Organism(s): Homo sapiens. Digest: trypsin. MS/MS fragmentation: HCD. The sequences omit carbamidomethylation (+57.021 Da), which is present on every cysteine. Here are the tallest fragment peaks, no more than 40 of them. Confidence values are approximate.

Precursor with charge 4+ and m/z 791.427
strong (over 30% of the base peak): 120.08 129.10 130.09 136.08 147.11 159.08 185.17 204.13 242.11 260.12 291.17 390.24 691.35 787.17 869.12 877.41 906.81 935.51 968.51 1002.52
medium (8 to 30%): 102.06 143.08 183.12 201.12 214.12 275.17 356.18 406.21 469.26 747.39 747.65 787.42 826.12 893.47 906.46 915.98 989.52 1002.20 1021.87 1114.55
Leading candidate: TGTVSLEVRLLEASRAFEVSEN(deam)GNLVVSGK (0.70); alternatively TGTVSLEVRLLEASRAFEVSENGN(deam)LVVSGK (0.15)
Too few site-determining ions to place the modification firmly.
Fragment assignments for the first candidate: imm(E) = 102.06, imm(F) = 120.08, y1-18 = 129.10, y1-17 = 130.09, y1 = 147.11, b2 = 159.08, internal TV-18 = 183.12, internal TV = 201.12, y2 = 204.13, b3-18 = 242.11, b3 = 260.12, y3 = 291.17, y4 = 390.24, p-17^4 = 787.17, b8 = 787.42, y26^3 = 935.51, y27^3 = 968.51, y28^3 = 1002.20